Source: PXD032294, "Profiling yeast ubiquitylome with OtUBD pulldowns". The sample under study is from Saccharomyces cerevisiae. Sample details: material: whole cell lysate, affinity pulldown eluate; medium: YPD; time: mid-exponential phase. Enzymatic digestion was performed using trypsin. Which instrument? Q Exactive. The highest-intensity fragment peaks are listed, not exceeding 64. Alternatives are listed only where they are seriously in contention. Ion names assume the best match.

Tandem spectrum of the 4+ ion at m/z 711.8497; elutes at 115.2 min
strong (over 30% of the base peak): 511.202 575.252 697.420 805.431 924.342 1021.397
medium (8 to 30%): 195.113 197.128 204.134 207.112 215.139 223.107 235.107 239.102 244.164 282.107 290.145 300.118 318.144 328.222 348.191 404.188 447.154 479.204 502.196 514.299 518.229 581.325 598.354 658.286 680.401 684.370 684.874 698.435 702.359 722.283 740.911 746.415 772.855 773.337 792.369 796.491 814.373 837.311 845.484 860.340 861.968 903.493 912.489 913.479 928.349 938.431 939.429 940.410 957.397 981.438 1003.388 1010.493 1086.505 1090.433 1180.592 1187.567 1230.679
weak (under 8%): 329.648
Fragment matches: y2+ at 290.145, y3+ at 404.188, y4+ at 518.229, y5+ at 575.252, y6+ at 722.283, y7+ at 837.311, y8+ at 924.342, y9+ at 1021.397, y9++ at 511.202, y17++ at 981.438, b5+ at 598.354, b6+ at 697.420, b7+ at 796.491, b11+ at 1230.679, b12++ at 684.370, b13++ at 740.911, b14++ at 805.431, b15++ at 861.968, b16++ at 912.489, y6-CH4SO+ at 658.286, y9-CH4SO+ at 957.397, y9-H2O+ at 1003.388, y9-CH4SO++ at 479.204, y9-H2O++ at 502.196, b5-NH3+ at 581.325, b6-NH3+ at 680.401, b16-H2O++ at 903.493, IT-H2O internal at 197.128, IT internal at 215.139, PSD-H2O internal at 282.107, PSD internal at 300.118, PSDM[+15.9949] internal at 447.154, b12++ isotope at 684.874
First choice: KLELNVVSSPYHLEITPSDM[+15.9949]GNNDR
Certainty: near certain
Modifications: oxidation on M20
Elemental formula: C121H194N34O43S
Theoretical neutral mass: 2843.3760 Da
Explained intensity: 65%
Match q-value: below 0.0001
Source protein: Replication factor C subunit 5 (RFC5, P38251)
Location: 82-106
Stretches of unproven order: K1-N5, S9-Y11, D24-R25